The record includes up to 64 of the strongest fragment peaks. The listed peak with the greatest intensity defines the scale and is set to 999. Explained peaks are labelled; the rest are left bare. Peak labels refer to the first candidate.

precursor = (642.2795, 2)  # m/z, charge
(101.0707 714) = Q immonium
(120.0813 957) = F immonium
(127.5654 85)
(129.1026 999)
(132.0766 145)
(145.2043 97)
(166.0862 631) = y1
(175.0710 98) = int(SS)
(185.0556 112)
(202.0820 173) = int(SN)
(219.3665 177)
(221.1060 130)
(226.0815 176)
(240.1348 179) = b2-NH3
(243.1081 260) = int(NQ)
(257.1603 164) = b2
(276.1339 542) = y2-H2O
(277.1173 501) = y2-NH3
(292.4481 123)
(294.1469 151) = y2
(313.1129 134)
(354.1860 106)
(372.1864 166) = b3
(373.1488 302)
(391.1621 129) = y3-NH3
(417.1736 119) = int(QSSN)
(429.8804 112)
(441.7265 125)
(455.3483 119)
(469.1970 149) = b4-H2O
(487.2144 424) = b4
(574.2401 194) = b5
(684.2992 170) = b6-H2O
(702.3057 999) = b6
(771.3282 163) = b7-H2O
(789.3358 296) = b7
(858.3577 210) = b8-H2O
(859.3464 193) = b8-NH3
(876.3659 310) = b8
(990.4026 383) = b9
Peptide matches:
1. KQDDSQSSNQF (prob. 0.99)
Mods: none; Precursor mass error: +1.5 ppm; Source protein: DNA repair protein XRCC2 (XRCC2, O43543); Position in protein: 243-253; Organism: Homo sapiens; Order taken from the database: K1-Q2

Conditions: Taxon: Homo sapiens. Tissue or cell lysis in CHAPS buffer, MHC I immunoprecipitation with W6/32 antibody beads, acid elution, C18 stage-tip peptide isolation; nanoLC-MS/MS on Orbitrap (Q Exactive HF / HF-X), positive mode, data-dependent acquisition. Sample conditions: extract: MHC class I immunoprecipitated peptides. Proteolytic digestion was not part of the sample preparation.